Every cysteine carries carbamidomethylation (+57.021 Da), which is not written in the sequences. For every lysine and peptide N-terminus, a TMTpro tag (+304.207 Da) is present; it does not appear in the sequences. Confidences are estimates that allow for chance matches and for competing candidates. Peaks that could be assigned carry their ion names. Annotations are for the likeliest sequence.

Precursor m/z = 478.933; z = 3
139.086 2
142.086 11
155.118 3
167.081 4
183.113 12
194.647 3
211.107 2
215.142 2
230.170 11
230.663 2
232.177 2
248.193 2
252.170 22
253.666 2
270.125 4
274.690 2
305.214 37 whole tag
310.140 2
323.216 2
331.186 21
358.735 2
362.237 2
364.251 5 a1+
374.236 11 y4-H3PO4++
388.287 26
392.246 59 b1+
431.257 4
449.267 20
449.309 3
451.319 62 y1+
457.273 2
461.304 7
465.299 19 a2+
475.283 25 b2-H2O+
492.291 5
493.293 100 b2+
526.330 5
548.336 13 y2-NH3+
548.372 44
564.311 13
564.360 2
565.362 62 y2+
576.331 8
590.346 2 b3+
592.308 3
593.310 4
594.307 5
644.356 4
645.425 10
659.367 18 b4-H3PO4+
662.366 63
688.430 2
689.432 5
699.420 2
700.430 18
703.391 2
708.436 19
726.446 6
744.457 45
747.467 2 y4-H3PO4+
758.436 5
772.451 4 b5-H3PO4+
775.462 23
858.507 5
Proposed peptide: STPS(ph)LNK [0.99]
Theoretical neutral mass: 1433.7776 Da
Bond coverage: 5 of 6
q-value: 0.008
Source protein: Protein furry homolog (Fry, E9Q8I9)
Protein positions: 2515-2521
Precursor neutral mass: 1433.777 Da

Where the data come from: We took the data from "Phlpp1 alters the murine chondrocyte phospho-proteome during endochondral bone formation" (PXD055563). Species sampled: Mus musculus. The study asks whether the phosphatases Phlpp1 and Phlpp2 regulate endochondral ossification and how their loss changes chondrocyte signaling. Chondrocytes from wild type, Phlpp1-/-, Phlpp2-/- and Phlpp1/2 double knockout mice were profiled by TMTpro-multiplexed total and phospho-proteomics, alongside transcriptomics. Sample conditions: material: chondrocytes; extract: phosphopeptide enriched (Fe-NTA); fraction: 12. Cleaved with trypsin. Recorded on Orbitrap Fusion Lumos.